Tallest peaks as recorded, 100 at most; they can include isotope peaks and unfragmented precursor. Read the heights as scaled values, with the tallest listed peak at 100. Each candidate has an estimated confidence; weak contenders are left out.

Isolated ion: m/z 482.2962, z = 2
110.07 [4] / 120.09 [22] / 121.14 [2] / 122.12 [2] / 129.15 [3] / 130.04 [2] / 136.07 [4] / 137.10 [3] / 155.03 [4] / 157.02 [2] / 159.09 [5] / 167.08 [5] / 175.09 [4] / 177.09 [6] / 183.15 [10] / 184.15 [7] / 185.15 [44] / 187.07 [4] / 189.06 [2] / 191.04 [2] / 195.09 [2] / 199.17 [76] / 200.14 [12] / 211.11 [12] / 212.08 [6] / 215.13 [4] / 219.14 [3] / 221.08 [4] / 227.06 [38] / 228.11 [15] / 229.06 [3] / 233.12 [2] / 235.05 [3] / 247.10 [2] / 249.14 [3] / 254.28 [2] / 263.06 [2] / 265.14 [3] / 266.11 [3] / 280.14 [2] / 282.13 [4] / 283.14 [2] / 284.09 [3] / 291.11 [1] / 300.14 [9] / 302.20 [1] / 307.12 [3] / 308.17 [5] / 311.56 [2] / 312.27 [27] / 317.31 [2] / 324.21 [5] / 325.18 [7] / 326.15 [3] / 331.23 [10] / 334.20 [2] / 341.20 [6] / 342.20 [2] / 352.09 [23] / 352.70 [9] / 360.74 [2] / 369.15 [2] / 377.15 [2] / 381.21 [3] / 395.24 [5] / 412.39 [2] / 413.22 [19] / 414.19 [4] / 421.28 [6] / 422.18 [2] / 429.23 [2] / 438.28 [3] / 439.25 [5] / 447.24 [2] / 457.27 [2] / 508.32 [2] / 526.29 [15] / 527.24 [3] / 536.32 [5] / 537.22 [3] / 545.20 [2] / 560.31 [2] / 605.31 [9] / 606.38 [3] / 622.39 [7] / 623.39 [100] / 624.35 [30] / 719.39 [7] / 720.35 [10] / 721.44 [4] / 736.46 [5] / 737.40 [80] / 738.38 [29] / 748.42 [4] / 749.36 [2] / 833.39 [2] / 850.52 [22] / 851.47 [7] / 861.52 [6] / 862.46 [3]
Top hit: ILNPLLDR[Label:13C(6)15N(4)]
Reliability: 99%
Next best: n/a
Molecular formula: C37[13C]6H76N8[15N]4O12
Theoretical neutral mass: 962.5788 Da
Error: -1.0 ppm
Source protein: Plakophilin-3 (PKP3, Q9Y446)
Position in protein: 656-663
Taxon: Homo sapiens
Measured neutral mass: 962.578 Da
Annotated peaks:
  167.08 y1-H2O+
  185.15 y1+
  199.17 a2+
  227.06 b2+
  282.13 y2-H2O+
  300.14 y2+
  312.27 y5++
  324.21 b3-NH3+
  341.20 b3+
  395.24 y3-H2O+
  413.22 y3+
  414.19 y3+ 13C
  421.28 b4-NH3+
  422.18 b4-NH3+ 13C
  438.28 b4+
  508.32 y4-H2O+
  526.29 y4+
  527.24 y4+ 13C
  605.31 y5-H2O+
  623.39 y5+
  624.35 y5+ 13C
  719.39 y6-H2O+
  720.35 y6-NH3+
  721.44 y6-NH3+ 13C
  737.40 y6+
  738.38 y6+ 13C
  850.52 y7+
  851.47 y7+ 13C

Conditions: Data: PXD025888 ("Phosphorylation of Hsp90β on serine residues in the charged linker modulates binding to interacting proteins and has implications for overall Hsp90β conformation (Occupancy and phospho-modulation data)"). The sample is from Homo sapiens. Analysis was carried out on Orbitrap Fusion. MS2 resolution: low (0.5 m/z tolerance).